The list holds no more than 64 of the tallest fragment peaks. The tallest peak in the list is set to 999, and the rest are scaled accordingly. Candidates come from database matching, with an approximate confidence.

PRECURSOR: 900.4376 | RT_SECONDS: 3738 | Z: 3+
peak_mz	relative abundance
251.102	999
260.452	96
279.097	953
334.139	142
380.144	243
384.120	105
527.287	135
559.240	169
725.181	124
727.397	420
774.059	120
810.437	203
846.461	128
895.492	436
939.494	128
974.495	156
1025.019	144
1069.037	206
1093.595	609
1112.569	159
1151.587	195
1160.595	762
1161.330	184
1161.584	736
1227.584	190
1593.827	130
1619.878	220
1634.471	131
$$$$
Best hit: DYTPSSTADAAPTKAEPTPAPPKEEK, good
Calculated monoisotopic mass: 2698.2974 Da
Precursor mass error: -2.4 ppm
Cleavages seen: 8 of 25
Peaks accounted for:
727.397	y6
895.492	y8
1093.595	y10
1619.878	y15
810.437	y15²⁺
974.495	y19²⁺
1025.019	y20²⁺
1160.595	y23²⁺
774.059	y23³⁺
279.097	b2
380.144	b3
1151.587	y23-H2O²⁺
251.102	a2
559.240	internal PSSTAD

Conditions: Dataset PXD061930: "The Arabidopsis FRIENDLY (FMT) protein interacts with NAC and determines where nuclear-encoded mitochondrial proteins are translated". The sample is from Arabidopsis thaliana. Sample details: material: seedlings; time: 8 days growth, 6 h biotin labelling; medium: liquid medium; extract: streptavidin-purified biotinylated proteins, on-bead trypsin digest. Protease for the digest: trypsin. Recorded on Q Exactive Plus.